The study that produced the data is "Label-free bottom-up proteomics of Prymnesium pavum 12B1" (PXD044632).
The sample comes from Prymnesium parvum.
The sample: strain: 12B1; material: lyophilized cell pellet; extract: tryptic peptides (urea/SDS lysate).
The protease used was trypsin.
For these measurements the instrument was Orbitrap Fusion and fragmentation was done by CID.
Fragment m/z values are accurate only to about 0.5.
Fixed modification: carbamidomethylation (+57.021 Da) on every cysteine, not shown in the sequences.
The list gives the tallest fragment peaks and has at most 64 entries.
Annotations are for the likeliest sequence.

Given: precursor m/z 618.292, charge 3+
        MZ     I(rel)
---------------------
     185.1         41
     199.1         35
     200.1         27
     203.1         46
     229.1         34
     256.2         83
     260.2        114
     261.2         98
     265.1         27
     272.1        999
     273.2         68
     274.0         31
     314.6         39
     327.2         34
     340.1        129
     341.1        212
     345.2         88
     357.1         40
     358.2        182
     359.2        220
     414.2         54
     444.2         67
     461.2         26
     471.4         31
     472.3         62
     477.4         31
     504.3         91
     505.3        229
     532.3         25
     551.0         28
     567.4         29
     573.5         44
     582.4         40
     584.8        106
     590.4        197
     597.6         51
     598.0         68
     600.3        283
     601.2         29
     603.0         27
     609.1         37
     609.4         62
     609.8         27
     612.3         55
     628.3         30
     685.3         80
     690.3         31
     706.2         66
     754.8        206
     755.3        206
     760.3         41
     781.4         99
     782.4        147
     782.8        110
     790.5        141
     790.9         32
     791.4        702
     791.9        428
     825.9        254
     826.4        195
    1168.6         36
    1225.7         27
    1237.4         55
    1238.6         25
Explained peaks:
y2 +PR 272.1
y4 +GD 444.2
y6 +PS 628.3
y6 2+ 314.6
y7 +G 685.3
y13 2+ 754.8
y14 2+ +A 790.5
y15 2+ +A 825.9
b2 +TT 203.1
b4 +AA 345.2
b10 1168.6
b11 +G 1225.7
b15 2+ 791.4
y14-H2O 2+ 781.4
b3-H2O 256.2
b4-H2O 327.2
b15-H2O 2+ 782.4
b10 2+ or y16 3+ 584.8
What it could be: {"TTAAPQQHWFGPSGDPR": "almost certain"}
Calculated mass: 1851.8652 Da; Backbone bonds with an ion: 7 of 16; Organism: Prymnesium parvum; Neutral mass: 1851.854 Da; Stretches of unproven order: P5-F10, P12-S13, G14-D15, P16-R17